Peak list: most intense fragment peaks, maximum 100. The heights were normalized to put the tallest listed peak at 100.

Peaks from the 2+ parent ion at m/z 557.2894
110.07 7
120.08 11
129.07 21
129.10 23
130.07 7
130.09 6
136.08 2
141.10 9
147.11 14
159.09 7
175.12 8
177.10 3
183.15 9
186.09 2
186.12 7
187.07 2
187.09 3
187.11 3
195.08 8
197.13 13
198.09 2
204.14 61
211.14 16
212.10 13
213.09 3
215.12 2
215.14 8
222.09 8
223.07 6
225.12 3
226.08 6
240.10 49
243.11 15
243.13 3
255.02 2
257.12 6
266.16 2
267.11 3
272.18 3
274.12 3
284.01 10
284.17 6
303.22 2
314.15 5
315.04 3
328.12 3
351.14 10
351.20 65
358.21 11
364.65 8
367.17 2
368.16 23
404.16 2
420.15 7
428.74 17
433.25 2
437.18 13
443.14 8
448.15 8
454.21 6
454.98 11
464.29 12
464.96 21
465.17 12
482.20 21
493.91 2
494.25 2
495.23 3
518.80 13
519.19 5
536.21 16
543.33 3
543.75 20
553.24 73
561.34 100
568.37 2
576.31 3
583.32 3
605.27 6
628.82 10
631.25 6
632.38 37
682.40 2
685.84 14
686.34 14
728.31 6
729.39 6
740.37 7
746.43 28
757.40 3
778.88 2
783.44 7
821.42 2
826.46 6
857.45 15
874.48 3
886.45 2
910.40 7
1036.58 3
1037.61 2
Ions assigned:
147.11,y1
204.14,y2
351.20,y3
464.29,y4
561.34,y5
632.38,y6
746.43,y7
874.48,y8
240.10,b2
368.16,b3
482.20,b4
553.24,b5
129.10,y1-H2O
130.09,y1-NH3
186.12,y2-H2O
187.11,y2-NH3
729.39,y7-NH3
857.45,y8-NH3
222.09,b2-H2O
223.07,b2-NH3
465.17,b4-NH3
536.21,b5-NH3
212.10,a2
454.21,a4
183.15,internal PL-CO
186.09,internal NA
211.14,internal PL
243.11,internal QN
257.12,internal QQ
314.15,internal QNA
358.21,internal PLF
120.08,imm F
What it could be:
#1 [Gln->pyro-Glu]-QQQNAPLFGK - 99%
Molecular formula: C50H76N14O15
Explained intensity: 62%
Bond coverage: 8 of 9
Precursor neutral mass: 1112.564 Da

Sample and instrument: Organism(s): Homo sapiens. Peptides were generated by digestion with trypsin. Fragmentation method: HCD.